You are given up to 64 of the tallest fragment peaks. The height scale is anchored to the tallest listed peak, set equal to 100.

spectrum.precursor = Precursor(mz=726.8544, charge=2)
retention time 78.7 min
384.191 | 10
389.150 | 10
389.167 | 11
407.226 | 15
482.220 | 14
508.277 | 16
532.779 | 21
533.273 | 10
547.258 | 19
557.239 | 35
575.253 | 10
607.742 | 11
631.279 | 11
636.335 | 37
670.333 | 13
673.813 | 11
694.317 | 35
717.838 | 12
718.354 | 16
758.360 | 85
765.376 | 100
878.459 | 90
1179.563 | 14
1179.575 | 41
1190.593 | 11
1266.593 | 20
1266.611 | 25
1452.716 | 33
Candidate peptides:
1. SVSDWIEQTYPK (0.99)
Modifications: none; Chemical formula: C66H97N15O22; Calculated monoisotopic mass: 1451.6933 Da; Intensity explained: 54%; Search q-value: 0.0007; Source protein: Capsid and scaffold protein (A0A6M4B771); Observed mass: 1451.694 Da
Peak assignments:
389.167,b4
407.226,y3
508.277,y4
532.779,y8²⁺
557.239,b5-H2O
575.253,b5
636.335,y5
717.838,parent-H2O²⁺
718.354,parent-NH3²⁺
765.376,y6
878.459,y7
1179.563,y9
1266.593,y10

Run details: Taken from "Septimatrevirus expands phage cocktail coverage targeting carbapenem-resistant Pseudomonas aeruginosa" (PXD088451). Proteolytic enzyme: trypsin. What were the spectra measured on? timsTOF HT.